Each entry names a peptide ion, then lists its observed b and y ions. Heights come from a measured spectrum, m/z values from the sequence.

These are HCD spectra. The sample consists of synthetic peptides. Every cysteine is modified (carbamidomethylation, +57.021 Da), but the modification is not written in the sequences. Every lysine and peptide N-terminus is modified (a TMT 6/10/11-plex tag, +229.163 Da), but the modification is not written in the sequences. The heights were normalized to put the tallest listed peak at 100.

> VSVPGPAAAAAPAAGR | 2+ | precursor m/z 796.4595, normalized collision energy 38
175.119:10 = y1
232.140:2 = y2
303.178:2 = y3
329.239:37 = b1
374.215:1 = y4
416.271:100 = b2
462.257:1 = y11++
471.267:14 = y5
515.339:38 = b3
539.294:2 = y13++
542.305:5 = y6
613.342:5 = y7
669.413:4 = b5
684.379:5 = y8
755.416:4 = y9
826.453:2 = y10
837.503:1 = b7
908.540:1 = b8
923.506:4 = y11
979.577:1 = b9
980.527:6 = y12
1050.615:2 = b10
1077.580:51 = y13
1121.652:2 = b11
1176.648:3 = y14
1263.680:10 = y15

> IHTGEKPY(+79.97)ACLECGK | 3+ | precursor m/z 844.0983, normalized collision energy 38
343.254:100 = b1
376.276:31 = y1
433.297:41 = y2
480.313:53 = b2
562.845:80 = b6++
581.361:19 = b3
593.328:57 = y3
611.371:4 = b7++
638.382:12 = b4
722.370:42 = y4
732.886:9 = b8++
767.425:34 = b5
835.455:27 = y5
848.420:8 = b10++
882.435:14 = y10++
904.962:4 = b11++
975.467:12 = y12++
995.485:21 = y6
1025.991:7 = y13++
1066.522:15 = y7
1094.520:13 = y14++
1124.683:9 = b6
1406.605:28 = y9

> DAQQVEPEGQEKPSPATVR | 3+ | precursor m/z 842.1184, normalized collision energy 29
175.119:34 = y1
274.187:4 = y2
345.197:32 = b1
375.235:4 = y3
416.234:19 = b2
542.837:32 = y8++
543.325:27 = y5
544.293:28 = b3
607.359:8 = y9++
630.357:4 = y6
671.388:6 = y10++
672.351:50 = b4
699.899:36 = y11++
727.410:55 = y7
764.420:2 = y12++
771.420:37 = b5
812.946:89 = y13++
877.468:17 = y14++
899.473:46 = b12++
900.462:100 = b6
927.002:13 = y15++
991.031:11 = y16++
991.515:20 = b14++
997.515:2 = b7
1055.061:6 = y17++
1075.560:6 = b16++
1084.668:9 = y8
1090.579:17 = y18++
1126.084:8 = b17++
1126.558:25 = b8
1175.618:18 = b18++
1213.710:5 = y9
1311.638:5 = b10
1341.769:2 = y10
1398.790:8 = y11
1440.680:10 = b11
1624.886:24 = y13
1753.928:5 = y14
1852.997:2 = y15

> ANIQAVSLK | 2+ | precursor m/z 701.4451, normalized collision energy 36
301.207:43 = b1
376.276:100 = y1
415.250:77 = b2
489.360:35 = y2
528.334:49 = b3
576.392:89 = y3
656.393:59 = b4
675.460:43 = y4
727.430:70 = b5
746.497:49 = y5
826.498:69 = b6
874.556:48 = y6
913.530:41 = b7
987.640:19 = y7
1026.615:14 = b8
1101.683:34 = y8

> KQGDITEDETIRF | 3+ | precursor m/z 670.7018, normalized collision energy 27
166.086:5 = y1
294.218:5 = b1++
322.187:2 = y2
358.247:5 = b2++
386.758:4 = b3++
435.271:1 = y3
444.271:100 = b4++
500.813:15 = b5++
536.319:11 = y4
551.337:10 = b6++
587.428:2 = b1
615.858:16 = b7++
665.362:58 = y5
673.372:77 = b8++
737.893:26 = b9++
780.389:9 = y6
788.417:19 = b10++
844.959:4 = b11++
909.431:3 = y7
1010.479:8 = y8
1123.563:19 = y9
1295.611:3 = y11
1423.670:1 = y12